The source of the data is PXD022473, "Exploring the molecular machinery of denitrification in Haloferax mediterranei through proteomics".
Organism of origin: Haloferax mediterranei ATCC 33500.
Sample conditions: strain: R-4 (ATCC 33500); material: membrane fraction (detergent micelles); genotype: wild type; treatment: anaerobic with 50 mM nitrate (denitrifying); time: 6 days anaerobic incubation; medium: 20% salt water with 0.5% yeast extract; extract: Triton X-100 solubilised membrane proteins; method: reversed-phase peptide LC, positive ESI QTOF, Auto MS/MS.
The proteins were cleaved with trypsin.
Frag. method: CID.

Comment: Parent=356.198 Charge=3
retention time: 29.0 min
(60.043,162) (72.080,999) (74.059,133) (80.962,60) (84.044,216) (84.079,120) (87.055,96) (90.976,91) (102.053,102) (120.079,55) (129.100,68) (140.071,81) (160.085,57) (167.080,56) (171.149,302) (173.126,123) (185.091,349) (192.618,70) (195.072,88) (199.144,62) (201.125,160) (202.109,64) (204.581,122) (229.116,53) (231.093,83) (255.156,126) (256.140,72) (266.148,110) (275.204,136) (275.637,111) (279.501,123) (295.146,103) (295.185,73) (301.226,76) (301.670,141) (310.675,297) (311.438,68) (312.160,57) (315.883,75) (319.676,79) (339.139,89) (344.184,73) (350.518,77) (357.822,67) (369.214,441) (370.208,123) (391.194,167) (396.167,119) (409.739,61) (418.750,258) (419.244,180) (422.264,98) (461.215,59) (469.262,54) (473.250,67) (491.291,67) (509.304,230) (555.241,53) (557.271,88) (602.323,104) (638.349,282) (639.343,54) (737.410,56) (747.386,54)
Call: ETVVESFKK (99%)
Elemental formula: C48H79N11O16; Calculated mass: 1065.5706 Da; Backbone bonds with an ion: 8 of 8; Protein's organism: Haloferax mediterranei
Marked peaks:
74.059  y(1)(2+)
275.204  y(2)
422.264  y(3)
509.304  y(4)
255.156  y(4)(2+)
638.349  y(5)
319.676  y(5)(2+)
737.410  y(6)
369.214  y(6)(2+)
418.750  y(7)(2+)
279.501  y(7)(3+)
469.262  y(8)(2+)
231.093  b(2)
129.100  y(1)-H2O
491.291  y(4)-H2O
310.675  y(5)-H2O(2+)
409.739  y(7)-H2O(2+)
312.160  b(3)-H2O
102.053  a(1)
350.518  prec-NH3(3+)
171.149  internal VV-CO
199.144  internal VV
229.116  internal VE
60.043  immonium S
72.080  immonium V
84.044  immonium E-H2O
84.079  immonium K-NH3
120.079  immonium F